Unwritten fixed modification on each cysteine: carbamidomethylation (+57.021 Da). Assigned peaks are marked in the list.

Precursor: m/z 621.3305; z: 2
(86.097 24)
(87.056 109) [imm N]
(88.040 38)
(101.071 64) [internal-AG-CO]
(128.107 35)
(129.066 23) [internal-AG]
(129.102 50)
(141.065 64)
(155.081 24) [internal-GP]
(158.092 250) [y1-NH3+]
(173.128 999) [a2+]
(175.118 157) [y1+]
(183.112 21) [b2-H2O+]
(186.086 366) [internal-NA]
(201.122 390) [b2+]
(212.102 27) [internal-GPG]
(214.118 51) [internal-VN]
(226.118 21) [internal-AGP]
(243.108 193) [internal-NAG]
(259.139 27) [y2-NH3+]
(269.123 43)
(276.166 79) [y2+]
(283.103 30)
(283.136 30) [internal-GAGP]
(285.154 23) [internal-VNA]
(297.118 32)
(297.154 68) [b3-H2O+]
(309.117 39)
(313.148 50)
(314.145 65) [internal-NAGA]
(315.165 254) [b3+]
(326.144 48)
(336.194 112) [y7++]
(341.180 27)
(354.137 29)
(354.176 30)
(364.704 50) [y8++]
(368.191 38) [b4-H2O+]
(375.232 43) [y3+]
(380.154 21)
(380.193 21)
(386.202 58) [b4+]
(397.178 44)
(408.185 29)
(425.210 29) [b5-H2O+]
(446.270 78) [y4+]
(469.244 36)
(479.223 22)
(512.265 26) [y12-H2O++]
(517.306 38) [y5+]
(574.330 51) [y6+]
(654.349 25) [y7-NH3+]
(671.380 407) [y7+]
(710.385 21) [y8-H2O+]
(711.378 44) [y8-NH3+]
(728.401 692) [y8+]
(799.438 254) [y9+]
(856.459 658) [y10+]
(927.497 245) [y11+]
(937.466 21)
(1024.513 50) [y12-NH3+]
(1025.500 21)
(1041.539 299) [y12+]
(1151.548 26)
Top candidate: TVNAGAGPGAAVTR (confidence 0.99)
Elemental formula: C51H88N18O18
Monoisotopic mass: 1240.6524 Da
Precursor error: -4.8 ppm
Bond coverage: 12 of 13
Protein match: Methylaspartate mutase (NITMOv2_3302, A0A0K2GFF6)
Organism: Nitrospira moscoviensis
Observed mass: 1240.646 Da
Residues the ladder does not order: T1-V2

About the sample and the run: Sample organism: Nitrospira moscoviensis. Sample conditions: run type: fraction series; strain: M-1; genome: NZ_CP011801.1; material: cells; medium: NOB mineral salts medium with nitrite; setting: membrane bioreactor, steady state; extract: soluble protein fraction, high pH reversed-phase fractionated; fraction: high pH fraction 3. The peptides result from digestion with trypsin. The data come from Q Exactive.